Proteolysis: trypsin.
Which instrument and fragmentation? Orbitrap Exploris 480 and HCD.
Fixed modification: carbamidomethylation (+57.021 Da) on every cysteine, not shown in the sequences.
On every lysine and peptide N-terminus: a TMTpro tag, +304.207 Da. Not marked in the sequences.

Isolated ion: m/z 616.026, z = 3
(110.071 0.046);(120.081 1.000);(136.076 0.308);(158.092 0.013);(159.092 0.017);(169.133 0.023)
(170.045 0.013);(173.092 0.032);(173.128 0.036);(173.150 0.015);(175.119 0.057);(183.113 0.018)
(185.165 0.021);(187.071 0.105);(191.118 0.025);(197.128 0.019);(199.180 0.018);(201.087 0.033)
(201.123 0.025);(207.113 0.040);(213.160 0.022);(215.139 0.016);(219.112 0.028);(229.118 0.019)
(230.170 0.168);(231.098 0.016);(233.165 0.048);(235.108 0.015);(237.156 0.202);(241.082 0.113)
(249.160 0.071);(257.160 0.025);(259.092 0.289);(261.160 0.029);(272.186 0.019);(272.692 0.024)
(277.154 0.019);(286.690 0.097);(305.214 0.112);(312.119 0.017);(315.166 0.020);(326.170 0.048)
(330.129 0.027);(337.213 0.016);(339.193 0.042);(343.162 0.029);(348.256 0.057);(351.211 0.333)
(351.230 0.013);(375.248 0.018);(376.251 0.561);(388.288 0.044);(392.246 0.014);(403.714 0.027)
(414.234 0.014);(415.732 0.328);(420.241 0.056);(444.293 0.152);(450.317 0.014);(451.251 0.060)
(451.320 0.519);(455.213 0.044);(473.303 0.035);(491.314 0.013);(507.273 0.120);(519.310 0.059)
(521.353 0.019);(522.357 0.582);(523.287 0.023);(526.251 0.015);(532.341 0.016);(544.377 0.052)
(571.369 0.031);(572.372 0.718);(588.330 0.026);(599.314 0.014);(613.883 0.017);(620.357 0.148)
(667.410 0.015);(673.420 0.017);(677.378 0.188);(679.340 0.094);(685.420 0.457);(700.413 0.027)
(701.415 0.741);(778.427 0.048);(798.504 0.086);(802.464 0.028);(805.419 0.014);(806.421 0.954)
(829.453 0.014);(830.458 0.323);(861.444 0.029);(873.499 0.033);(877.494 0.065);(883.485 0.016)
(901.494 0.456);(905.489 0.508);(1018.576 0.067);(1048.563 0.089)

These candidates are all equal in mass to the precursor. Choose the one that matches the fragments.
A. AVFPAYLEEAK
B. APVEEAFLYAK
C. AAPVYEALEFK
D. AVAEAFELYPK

The answer is B. b and y ions matched in the spectrum: 3 for A, 11 for B, 2 for C and 2 for D.

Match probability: 0.99
Annotated peaks: 451.320 [y1] | 522.357 [y2] | 685.420 [y3] | 798.504 [y4] | 376.251 [b1] | 473.303 [b2] | 572.372 [b3] | 701.415 [b4] | 830.458 [b5] | 901.494 [b6] | 1048.563 [b7] | 667.410 [y3-H2O] | 883.485 [b6-H2O] | 348.256 [a1] | 544.377 [a3] | 673.420 [a4] | 802.464 [a5] | 873.499 [a6] | 169.133 [int. PV-CO] | 173.092 [int. EA-CO] | 191.118 [int. AF-CO] | 197.128 [int. PV] | 201.087 [int. EA] | 201.123 [int. VE-CO] | 207.113 [int. YA-CO] | 219.112 [int. AF] | 229.118 [int. VE] | 231.098 [int. EE-CO] | 233.165 [int. FL-CO] | 235.108 [int. YA] | 241.082 [int. EE-H2O] | 249.160 [int. LY-CO] | 259.092 [int. EE] | 261.160 [int. FL] | 277.154 [int. LY] | 312.119 [int. EEA-H2O] | 326.170 [int. PVE] | 330.129 [int. EEA] | 455.213 [int. PVEE] | 526.251 [int. PVEEA] | 120.081 [F immonium] | 136.076 [Y immonium] | 305.214 [whole tag]